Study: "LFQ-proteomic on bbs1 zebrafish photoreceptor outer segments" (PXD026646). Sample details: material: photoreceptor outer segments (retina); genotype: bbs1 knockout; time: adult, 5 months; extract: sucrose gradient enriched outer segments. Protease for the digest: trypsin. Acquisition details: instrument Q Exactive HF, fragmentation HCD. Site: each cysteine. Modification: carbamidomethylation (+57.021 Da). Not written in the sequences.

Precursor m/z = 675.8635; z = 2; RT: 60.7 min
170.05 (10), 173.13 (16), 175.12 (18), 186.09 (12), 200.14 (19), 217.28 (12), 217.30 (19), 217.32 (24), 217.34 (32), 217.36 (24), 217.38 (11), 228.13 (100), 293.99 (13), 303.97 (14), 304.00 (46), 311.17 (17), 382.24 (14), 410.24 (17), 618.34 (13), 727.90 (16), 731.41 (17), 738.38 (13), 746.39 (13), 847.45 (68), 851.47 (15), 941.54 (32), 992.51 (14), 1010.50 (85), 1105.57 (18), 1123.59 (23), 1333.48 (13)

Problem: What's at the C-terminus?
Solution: The residue is arginine (R).

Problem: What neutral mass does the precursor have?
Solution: The expression (m/z − 1.00728) × 2 evaluates to 1349.712 Da.

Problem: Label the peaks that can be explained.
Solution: 175.12: y1+ | 618.34: y5+ | 746.39: y6+ | 847.45: y7+ | 1010.50: y8+ | 1123.59: y9+ | 228.13: b2+ | 992.51: y8-H2O+ | 1105.57: y9-H2O+ | 200.14: a2+

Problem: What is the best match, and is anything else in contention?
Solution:
1) INIYTQQAIMR [99%]

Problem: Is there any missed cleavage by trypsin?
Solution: The peptide contains none.

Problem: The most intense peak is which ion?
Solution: The ion at m/z 228.13 is b2+, corresponding to the first 2 residues (IN), charge 1+.

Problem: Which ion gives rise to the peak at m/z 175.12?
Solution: m/z 175.12 = y1+; the last residue (R), charge 1+.

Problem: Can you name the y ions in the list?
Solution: y1, y5, y6, y7, y8 and y9.